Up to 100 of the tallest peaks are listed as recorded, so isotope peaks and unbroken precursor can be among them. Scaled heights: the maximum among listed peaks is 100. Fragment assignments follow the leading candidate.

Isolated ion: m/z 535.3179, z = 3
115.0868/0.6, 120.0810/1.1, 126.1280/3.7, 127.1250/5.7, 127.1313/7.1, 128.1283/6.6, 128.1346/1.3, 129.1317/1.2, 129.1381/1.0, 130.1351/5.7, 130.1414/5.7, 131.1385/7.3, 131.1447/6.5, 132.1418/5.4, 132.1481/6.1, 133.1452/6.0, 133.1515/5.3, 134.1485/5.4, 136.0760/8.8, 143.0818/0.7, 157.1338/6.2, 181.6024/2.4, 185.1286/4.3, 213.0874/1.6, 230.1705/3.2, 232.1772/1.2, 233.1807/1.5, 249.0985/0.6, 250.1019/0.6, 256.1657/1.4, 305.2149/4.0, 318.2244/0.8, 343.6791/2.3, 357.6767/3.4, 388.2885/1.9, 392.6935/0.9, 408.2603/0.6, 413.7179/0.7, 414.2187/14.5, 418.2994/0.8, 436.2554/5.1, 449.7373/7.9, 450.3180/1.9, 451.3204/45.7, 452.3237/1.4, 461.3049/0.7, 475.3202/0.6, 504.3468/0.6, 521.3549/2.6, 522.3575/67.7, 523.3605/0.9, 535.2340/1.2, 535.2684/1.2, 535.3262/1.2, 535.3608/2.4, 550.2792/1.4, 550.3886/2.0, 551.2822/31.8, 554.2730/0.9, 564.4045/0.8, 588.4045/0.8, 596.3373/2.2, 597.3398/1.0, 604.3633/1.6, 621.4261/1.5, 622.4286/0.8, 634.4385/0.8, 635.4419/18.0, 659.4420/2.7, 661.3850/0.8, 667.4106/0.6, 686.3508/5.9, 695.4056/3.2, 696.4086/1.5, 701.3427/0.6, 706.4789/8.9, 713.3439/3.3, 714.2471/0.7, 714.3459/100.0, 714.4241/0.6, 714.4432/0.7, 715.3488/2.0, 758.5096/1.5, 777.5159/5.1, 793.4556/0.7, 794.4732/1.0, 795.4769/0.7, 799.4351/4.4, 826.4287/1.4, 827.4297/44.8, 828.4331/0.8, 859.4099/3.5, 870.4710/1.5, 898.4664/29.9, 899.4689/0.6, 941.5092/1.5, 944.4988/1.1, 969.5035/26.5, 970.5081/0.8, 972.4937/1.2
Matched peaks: 451.32 (y(1)+) | 522.36 (y(2)+) | 635.44 (y(3)+) | 318.22 (y(3)++) | 706.48 (y(4)+) | 777.52 (y(5)+) | 436.26 (b(1)+) | 551.28 (b(2)+) | 714.35 (b(3)+) | 827.43 (b(4)+) | 898.47 (b(5)+) | 969.50 (b(6)+) | 504.35 (y(2)-H2O+) | 408.26 (a(1)+) | 686.35 (a(3)+) | 799.44 (a(4)+) | 870.47 (a(5)+) | 941.51 (a(6)+) | 115.09 (int(AA-CO)) | 143.08 (int(AA)) | 157.13 (int(LA-CO)) | 185.13 (int(LA)) | 256.17 (int(LAA)) | 136.08 (Imm-Y) | 305.21 (intact tag) | 126.13 (tag reporter) | 127.13 (tag reporter) | 127.13 (tag reporter) | 128.13 (tag reporter) | 128.13 (tag reporter) | 129.13 (tag reporter) | 129.14 (tag reporter) | 130.14 (tag reporter) | 130.14 (tag reporter) | 131.14 (tag reporter) | 131.14 (tag reporter) | 132.14 (tag reporter) | 132.15 (tag reporter) | 133.15 (tag reporter) | 133.15 (tag reporter) | 134.15 (tag reporter) | 452.32 (y(1)+ 13C) | 523.36 (y(2)+ 13C) | 715.35 (b(3)+ 13C) | 828.43 (b(4)+ 13C) | 899.47 (b(5)+ 13C) | 970.51 (b(6)+ 13C)
Hits:
1. [TMTpro]-MDYLAALAK[TMTpro]	almost certain, 99%
Modified residues: a TMTpro tag on the N-terminus and a TMTpro tag on K9 | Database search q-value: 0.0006 | From protein: Proteasome subunit beta type-2 (Psmb2, Q9R1P3) | Protein positions: 118-126 | Protein's organism: Mus musculus | Order not shown by the fragments: none

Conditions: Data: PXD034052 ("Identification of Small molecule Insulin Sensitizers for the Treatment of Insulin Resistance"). Sample source (organism): Mus musculus. Sample conditions: multiplex: pooled TMTpro-16plex channels of mixed experimental conditions. Protease: trypsin. Note that the data were acquired on Orbitrap Eclipse with HCD fragmentation.